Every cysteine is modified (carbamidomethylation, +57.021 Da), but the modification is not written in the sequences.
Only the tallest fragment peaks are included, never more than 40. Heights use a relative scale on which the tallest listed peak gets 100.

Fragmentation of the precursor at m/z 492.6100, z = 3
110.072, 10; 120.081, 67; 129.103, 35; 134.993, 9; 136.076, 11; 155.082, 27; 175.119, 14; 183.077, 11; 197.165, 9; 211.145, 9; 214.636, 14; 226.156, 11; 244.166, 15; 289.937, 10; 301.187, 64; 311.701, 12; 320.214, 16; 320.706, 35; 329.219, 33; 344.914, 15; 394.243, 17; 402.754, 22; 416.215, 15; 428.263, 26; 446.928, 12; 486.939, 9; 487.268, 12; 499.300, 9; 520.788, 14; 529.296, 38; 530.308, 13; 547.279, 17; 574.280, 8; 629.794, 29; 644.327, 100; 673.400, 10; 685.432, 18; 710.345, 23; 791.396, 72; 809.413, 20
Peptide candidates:
- KLKDSLFDLDGPK	99%
Formula: C67H110N16O21 | Mass error: +3.4 ppm | Taxon: Homo sapiens | Order not fixed by the main ion series: K1-L6, P12-K13
Marked peaks:
110.072, 10 ?; 120.081, 67 Imm-F; 129.103, 35 y1-H2O; 134.993, 9 ?; 136.076, 11 ?; 155.082, 27 internal GP; 175.119, 14 ?; 183.077, 11 ?; 197.165, 9 ?; 211.145, 9 ?; 214.636, 14 ?; 226.156, 11 y2-H2O; 244.166, 15 y2; 289.937, 10 ?; 301.187, 64 y3; 311.701, 12 ?; 320.214, 16 ?; 320.706, 35 ?; 329.219, 33 ?; 344.914, 15 ?; 394.243, 17 ?; 402.754, 22 ?; 416.215, 15 y4; 428.263, 26 ?; 446.928, 12 ?; 486.939, 9 p-NH3³⁺; 487.268, 12 ?; 499.300, 9 ?; 520.788, 14 ?; 529.296, 38 y5; 530.308, 13 ?; 547.279, 17 ?; 574.280, 8 ?; 629.794, 29 ?; 644.327, 100 y6; 673.400, 10 ?; 685.432, 18 b6; 710.345, 23 ?; 791.396, 72 y7; 809.413, 20 ?

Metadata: Biological source: Homo sapiens. How were the ions fragmented? By HCD.